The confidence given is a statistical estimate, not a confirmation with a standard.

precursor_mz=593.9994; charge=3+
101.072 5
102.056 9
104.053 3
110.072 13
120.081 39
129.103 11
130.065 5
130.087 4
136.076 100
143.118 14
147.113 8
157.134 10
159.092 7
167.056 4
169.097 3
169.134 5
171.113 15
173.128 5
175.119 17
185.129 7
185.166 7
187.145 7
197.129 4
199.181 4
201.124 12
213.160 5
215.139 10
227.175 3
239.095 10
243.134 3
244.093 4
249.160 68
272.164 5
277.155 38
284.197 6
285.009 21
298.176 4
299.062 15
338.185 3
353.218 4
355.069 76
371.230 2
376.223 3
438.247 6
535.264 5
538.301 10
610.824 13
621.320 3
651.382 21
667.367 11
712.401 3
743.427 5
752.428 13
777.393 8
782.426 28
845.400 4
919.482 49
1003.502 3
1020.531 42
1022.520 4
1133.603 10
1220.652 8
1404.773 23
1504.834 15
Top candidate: YLVALSLTHMLTVYR
Probability: 99%
Molecular formula: C83H134N20O21S | Theoretical neutral mass: 1778.9753 Da | Explained intensity: 66% | Source protein: Intraflagellar transport protein 140 (Tb10.61.2260, Q388F5) | Position in protein: 279-293 | Taxon: Trypanosoma brucei
Fragment annotation: 175.119 -> y1; 338.185 -> y2; 538.301 -> y4; 651.382 -> y5; 782.426 -> y6; 919.482 -> y7; 1020.531 -> y8; 1133.603 -> y9; 1220.652 -> y10; 610.824 -> y10^2; 667.367 -> y11^2; 1404.773 -> y12; 752.428 -> y13^2; 277.155 -> b2; 376.223 -> b3; 1003.502 -> y8-NH3; 743.427 -> y13-H2O^2; 249.160 -> a2; 143.118 -> internal VA-CO; 157.134 -> internal AL-CO; 171.113 -> internal VA; 173.128 -> internal LS-CO; 185.129 -> internal AL; 185.166 -> internal LV-CO; 187.145 -> internal LT-CO; 197.129 -> internal LT-H2O; 201.124 -> internal LS; 213.160 -> internal LV; 215.139 -> internal LT; 284.197 -> internal LVA; 371.230 -> internal VALS; 104.053 -> M immonium; 110.072 -> H immonium; 136.076 -> Y immonium

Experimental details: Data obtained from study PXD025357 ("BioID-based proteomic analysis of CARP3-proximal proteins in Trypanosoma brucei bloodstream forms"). The material is from Trypanosoma brucei. The sample: material: cells; time: bloodstream form. Digestion: trypsin. The instrument in this experiment was Q Exactive. The software merged each recognised isotope cluster into one peak at charge 1.